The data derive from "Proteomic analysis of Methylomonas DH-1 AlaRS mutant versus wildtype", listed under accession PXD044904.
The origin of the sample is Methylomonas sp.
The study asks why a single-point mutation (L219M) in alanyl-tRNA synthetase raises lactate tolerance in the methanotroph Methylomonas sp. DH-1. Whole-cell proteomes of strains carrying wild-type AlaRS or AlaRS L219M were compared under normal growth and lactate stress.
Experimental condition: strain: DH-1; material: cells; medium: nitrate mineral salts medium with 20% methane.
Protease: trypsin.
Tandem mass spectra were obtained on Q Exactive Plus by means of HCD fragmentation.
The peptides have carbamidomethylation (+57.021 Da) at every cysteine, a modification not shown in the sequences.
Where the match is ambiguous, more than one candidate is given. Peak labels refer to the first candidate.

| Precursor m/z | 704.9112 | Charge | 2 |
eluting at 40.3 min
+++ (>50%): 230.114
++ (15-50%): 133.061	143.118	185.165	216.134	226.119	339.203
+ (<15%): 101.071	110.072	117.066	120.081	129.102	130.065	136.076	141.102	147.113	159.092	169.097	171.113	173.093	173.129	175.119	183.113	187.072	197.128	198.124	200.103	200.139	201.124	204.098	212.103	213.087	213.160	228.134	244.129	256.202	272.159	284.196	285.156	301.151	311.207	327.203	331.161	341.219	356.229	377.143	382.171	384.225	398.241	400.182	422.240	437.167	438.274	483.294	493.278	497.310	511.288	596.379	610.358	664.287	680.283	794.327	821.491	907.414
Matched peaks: 101.071 (Q immonium); 133.061 (y1); 185.165 (a2); 187.072 (y2-NH3); 204.098 (y2); 213.160 (b2); 228.134 (internal-VAG); 256.202 (a3); 272.159 (internal-TAV); 284.196 (b3); 285.156 (y3-H2O); 327.203 (internal-VAGV); 339.203 (internal-PQI); 341.219 (b4); 438.274 (internal-VPQI); 497.310 (b6); 511.288 (internal-PQITA); 596.379 (b7); 610.358 (internal-PQITAV); 821.491 (b9)
Proposed peptide: IVAGVGVPQITAVAN
Match confidence: 99%
PTMs: none; Molecular formula: C63H109N17O19; Calculated mass: 1407.8086 Da; Error: -0.5 ppm; Bonds covered: 8 of 14; Protein match: Inosine-5'-monophosphate dehydrogenase (guaB, A0A177NNT0); Observed mass: 1407.808 Da; Peptide ends: one end was not made by the enzyme